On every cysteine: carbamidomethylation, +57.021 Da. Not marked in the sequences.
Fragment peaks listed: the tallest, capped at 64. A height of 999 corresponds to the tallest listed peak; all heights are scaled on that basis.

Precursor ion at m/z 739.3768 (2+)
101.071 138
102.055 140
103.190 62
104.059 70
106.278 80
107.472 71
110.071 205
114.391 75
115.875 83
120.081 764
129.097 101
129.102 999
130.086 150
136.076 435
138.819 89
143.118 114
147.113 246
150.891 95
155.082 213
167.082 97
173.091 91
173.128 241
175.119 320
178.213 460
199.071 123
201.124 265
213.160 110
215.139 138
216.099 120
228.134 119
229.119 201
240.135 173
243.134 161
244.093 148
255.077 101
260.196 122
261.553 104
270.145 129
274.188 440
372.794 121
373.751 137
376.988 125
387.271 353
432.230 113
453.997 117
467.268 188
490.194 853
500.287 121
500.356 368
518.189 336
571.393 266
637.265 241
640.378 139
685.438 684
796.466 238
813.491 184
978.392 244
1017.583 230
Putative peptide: unassigned

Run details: The material is from Borreliella burgdorferi. Recorded for this sample: run type: fraction series; strain: B31-5A4; extract: total proteome, high pH reversed-phase fractionation; fraction: fraction 8.